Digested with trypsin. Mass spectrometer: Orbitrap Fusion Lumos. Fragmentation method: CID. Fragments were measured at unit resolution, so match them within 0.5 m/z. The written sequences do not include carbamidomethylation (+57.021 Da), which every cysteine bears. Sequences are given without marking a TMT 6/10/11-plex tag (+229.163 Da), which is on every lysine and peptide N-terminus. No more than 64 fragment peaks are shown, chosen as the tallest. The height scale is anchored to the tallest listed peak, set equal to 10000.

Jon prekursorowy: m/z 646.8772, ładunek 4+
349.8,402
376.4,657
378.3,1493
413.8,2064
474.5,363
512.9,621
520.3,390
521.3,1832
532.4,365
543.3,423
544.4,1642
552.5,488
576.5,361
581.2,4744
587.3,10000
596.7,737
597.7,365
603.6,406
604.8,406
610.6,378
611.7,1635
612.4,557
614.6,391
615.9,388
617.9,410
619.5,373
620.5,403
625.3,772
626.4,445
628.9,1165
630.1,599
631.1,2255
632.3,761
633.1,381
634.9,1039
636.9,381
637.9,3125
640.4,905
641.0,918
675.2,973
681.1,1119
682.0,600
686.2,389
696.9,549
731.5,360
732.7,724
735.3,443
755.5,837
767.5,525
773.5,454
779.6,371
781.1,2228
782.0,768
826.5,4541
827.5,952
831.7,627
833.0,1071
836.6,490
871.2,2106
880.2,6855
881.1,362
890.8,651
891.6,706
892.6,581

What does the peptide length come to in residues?
A total of 23 residues.

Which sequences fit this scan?
1) SVGAPGGAPTPALGPSAPQKPLR (99%)

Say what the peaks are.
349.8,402 [n/a]
376.4,657 [n/a]
378.3,1493 [b7++]
413.8,2064 [b8++]
474.5,363 [n/a]
512.9,621 [n/a]
520.3,390 [n/a]
521.3,1832 [y13+++]
532.4,365 [n/a]
543.3,423 [n/a]
544.4,1642 [b4]
552.5,488 [n/a]
576.5,361 [n/a]
581.2,4744 [n/a]
587.3,10000 [y15+++]
596.7,737 [n/a]
597.7,365 [n/a]
603.6,406 [n/a]
604.8,406 [n/a]
610.6,378 [n/a]
611.7,1635 [n/a]
612.4,557 [n/a]
614.6,391 [n/a]
615.9,388 [n/a]
617.9,410 [n/a]
619.5,373 [n/a]
620.5,403 [n/a]
625.3,772 [n/a]
626.4,445 [n/a]
628.9,1165 [n/a]
630.1,599 [n/a]
631.1,2255 [n/a]
632.3,761 [n/a]
633.1,381 [n/a]
634.9,1039 [n/a]
636.9,381 [n/a]
637.9,3125 [n/a]
640.4,905 [y10++]
641.0,918 [n/a]
675.2,973 [n/a]
681.1,1119 [n/a]
682.0,600 [n/a]
686.2,389 [n/a]
696.9,549 [n/a]
731.5,360 [n/a]
732.7,724 [n/a]
735.3,443 [n/a]
755.5,837 [b7]
767.5,525 [n/a]
773.5,454 [n/a]
779.6,371 [n/a]
781.1,2228 [y13++]
782.0,768 [n/a]
826.5,4541 [b8]
827.5,952 [b8 13C]
831.7,627 [n/a]
833.0,1071 [n/a]
836.6,490 [n/a]
871.2,2106 [y15-H2O++]
880.2,6855 [y15++]
881.1,362 [n/a]
890.8,651 [n/a]
891.6,706 [n/a]
892.6,581 [n/a]

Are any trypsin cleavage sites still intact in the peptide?
None were missed.

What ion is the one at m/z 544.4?
The ion b4 accounts for m/z 544.4: the first 4 residues (SVGA), charge 1+.

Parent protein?
NHS-like protein 3 (NHSL3, Q9P206), residues 832 to 854.